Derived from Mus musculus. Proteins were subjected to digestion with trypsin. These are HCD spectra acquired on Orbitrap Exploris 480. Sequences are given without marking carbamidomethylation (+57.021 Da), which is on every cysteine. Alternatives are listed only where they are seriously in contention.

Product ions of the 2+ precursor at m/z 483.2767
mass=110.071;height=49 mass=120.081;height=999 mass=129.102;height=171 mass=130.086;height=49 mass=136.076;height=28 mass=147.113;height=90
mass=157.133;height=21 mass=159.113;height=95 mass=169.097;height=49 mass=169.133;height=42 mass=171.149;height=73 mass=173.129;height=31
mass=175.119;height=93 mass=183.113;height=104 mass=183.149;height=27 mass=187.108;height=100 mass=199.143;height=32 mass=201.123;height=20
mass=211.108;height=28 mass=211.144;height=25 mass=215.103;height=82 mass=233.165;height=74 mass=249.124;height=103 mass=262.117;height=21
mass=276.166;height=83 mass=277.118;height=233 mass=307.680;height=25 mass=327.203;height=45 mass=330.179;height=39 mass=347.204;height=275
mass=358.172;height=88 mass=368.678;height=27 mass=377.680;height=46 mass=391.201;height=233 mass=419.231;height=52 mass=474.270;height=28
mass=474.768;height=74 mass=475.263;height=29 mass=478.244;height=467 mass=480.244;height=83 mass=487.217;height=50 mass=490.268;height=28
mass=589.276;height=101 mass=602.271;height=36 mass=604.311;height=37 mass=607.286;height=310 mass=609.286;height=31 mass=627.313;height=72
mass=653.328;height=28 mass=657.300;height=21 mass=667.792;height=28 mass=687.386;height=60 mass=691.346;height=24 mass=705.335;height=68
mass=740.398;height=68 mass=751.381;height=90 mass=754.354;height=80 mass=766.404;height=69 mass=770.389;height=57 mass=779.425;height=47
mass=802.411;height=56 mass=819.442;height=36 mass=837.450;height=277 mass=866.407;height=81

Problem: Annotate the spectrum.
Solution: 147.11 y(1), 480.24 y(4), 627.31 y(5), 740.40 y(6), 837.45 y(7), 419.23 y(7)^2, 819.44 b(7), 129.10 y(1)-18, 130.09 y(1)-17, 687.39 b(6)-17, 802.41 b(7)-17, 474.27 parent-18^2, 474.77 parent-17^2, 691.35 PLFFAD internal, 120.08 immonium F

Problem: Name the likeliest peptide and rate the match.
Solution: KPLFFADK [very high]

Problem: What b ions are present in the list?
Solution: b7.

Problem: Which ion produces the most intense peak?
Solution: At m/z 120.081: immonium F, corresponding to the immonium ion of phenylalanine.

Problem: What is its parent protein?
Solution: Annexin A6 (Anxa6, P14824), residues 600 to 607.

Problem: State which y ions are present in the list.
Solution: y1, y4, y5, y6 and y7.